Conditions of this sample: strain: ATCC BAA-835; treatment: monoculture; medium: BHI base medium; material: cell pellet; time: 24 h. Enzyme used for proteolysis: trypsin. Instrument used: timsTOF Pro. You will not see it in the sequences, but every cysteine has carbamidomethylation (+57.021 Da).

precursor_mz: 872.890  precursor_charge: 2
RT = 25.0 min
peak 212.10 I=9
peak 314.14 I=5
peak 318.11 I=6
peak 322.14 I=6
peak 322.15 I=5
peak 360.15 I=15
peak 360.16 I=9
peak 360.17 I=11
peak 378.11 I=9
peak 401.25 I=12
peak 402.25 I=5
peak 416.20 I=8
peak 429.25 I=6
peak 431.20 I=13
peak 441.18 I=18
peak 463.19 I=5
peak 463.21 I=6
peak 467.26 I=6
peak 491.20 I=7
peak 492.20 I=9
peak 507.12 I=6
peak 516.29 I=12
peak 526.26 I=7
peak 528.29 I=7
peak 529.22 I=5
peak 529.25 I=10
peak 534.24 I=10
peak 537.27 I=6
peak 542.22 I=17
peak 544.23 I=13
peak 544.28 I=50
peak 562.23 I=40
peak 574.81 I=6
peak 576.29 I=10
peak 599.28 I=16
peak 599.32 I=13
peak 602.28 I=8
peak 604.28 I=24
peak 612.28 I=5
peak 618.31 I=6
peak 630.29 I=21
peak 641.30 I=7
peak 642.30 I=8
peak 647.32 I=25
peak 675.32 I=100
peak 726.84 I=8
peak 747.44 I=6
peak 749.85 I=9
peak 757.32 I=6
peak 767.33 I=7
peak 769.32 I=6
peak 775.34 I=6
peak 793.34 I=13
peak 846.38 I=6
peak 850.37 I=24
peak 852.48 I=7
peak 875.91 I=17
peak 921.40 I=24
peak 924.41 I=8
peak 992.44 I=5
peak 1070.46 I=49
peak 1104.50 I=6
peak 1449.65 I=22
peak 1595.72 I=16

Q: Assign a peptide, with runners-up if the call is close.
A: LMDMLAPGGSMVTYGAM
Estimated confidence: 0.99
Alternatives: none close

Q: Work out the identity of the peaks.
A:
212.10  int(PGG)
360.16  b3+
378.11  int(MDM)
431.20  int(DMLA)
441.18  y4+
491.20  b4+
529.25  int(PGGSMV)
542.22  y5+
576.29  a5+
604.28  b5+
641.30  y6+
647.32  a6+
675.32  b6+
1070.46  y11+
1104.50  b11+
1449.65  b14-H2O+
1595.72  b16+

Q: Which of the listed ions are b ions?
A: b3, b4, b5, b6, b11 and b16.

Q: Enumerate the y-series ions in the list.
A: y4, y5, y6 and y11.

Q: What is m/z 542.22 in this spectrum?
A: The peak at m/z 542.22 is assigned to y5+, which represents the last 5 residues (TYGAM), charge 1+.